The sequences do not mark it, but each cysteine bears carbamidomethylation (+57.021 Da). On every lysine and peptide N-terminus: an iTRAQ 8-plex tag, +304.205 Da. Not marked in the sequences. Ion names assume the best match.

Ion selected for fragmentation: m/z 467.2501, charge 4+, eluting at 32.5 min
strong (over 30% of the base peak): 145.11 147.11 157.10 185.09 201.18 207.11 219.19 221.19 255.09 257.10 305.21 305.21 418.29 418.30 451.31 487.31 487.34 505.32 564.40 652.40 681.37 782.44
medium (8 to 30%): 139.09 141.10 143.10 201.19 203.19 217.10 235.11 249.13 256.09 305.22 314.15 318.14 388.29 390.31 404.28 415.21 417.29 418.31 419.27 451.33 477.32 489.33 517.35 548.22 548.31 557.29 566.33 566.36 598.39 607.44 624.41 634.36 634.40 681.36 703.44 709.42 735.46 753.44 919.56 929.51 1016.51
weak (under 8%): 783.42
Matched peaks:
- a1, 390.31
- b1, 418.30
- y1, 451.31
- b2, 505.32
- y7++, 557.29
- y2, 566.36
- a3, 624.41
- b3, 652.40
- y3, 681.37
- b4, 753.44
- y6, 1016.51
Assignment: LSFTPSFTDDK (near certain)
Mods: only the fixed ones
Calculated monoisotopic mass: 1865.0032 Da
Precursor mass error: -17.1 ppm
Explained intensity: 21%
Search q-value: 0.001
Residues whose order the peaks leave open: S6-T8

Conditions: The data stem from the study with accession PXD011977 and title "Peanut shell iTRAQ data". The sample was taken from Arachis hypogaea. Experimental condition: run type: fraction series; material: shell; extract: high-pH reversed-phase peptide fraction; itraq channels: mixed treatment conditions. The protease here was trypsin. Instrument = TripleTOF 5600.